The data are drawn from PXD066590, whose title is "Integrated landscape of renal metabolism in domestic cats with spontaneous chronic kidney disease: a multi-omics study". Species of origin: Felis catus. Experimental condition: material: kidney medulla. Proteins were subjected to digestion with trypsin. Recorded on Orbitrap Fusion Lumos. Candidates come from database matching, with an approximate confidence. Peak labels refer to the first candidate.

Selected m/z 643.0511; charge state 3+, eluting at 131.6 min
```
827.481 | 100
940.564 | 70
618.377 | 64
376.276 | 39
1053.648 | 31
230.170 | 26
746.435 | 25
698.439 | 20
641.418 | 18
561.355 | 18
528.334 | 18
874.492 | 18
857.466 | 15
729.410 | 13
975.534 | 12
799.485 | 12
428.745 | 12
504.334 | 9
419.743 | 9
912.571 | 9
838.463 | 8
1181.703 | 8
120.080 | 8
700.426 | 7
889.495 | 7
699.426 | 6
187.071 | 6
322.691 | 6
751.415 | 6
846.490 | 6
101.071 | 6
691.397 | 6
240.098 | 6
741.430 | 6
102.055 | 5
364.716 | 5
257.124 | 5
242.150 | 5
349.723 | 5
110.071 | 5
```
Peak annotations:
y(1) +K[TMT6plex]	376.276
y(2) +Q	504.334
y(3) +G	561.355
y(4) +G	618.377
y(5) +Q	746.435
y(6) +Q	874.492
b(3) +[TMT6plex]-LGQ	528.334
b(4) +L	641.418
b(5) +G	698.439
b(6) +E	827.481
b(7) +L	940.564
b(8) +I	1053.648
b(9) +Q	1181.703
y(5)-NH3	729.410
y(6)-NH3	857.466
y(11)-H2O^2+	691.397
a(6)	799.485
a(7)	912.571
internal GE	187.071
internal QL	242.150
internal QQ	257.124
imm. Q	101.071
imm. E	102.055
tag ion	230.170
Match: [TMT6plex]-LGQLGELIQQGGQK[TMT6plex] (prob. 0.99)
Elemental formula: C79[13C]8H149N21[15N]2O25
Error: +0.6 ppm
Bonds covered: 11 of 13
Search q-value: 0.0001